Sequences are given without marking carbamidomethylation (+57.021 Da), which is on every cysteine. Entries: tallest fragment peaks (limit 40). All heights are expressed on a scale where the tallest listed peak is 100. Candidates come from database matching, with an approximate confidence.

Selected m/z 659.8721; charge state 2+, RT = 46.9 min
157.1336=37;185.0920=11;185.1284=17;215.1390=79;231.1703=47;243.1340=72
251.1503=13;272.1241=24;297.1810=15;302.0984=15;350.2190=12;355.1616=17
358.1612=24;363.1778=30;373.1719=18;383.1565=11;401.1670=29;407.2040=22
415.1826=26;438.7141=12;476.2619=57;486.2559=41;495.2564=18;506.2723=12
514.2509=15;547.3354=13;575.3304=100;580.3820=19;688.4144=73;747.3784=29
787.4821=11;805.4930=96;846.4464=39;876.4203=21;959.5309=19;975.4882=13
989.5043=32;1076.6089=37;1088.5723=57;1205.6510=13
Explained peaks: 215.14 [a2] | 231.17 [y2] | 243.13 [b2] | 251.15 [internal-HL] | 272.12 [internal-DGV] | 302.10 [internal-EDG] | 350.22 [internal-HLV] | 358.16 [b3] | 363.18 [internal-PQH] | 401.17 [internal-EDGV] | 415.18 [b4] | 438.71 [b8^2] | 476.26 [internal-PQHL] | 486.26 [b9-H2O^2] | 495.26 [b9^2] | 514.25 [b5] | 575.33 [internal-PQHLV] | 580.38 [y5] | 688.41 [internal-PQHLVL] | 805.49 [y7] | 876.42 [b8] | 989.50 [b9] | 1076.61 [y10] | 1088.57 [b10] | 1205.65 [y11]
Interpretation: IEDGVPQHLVLV
Estimated confidence: 0.99
Lower-ranked matches: -
Chemical formula: C60H99N15O18 | Monoisotopic mass: 1317.7293 Da | Precursor error: +0.3 ppm | Explained intensity: 77% | Backbone bonds with an ion: 9 of 11 | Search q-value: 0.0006 | Protein: Collagen alpha-3(VI) chain (COL6A3, P12111) | Protein's organism: Homo sapiens | Residues whose order the peaks leave open: P6-Q7, L11-V12

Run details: Taxonomy: Homo sapiens. Digestion: trypsin. Instrument: Orbitrap Fusion Lumos; fragmentation: HCD.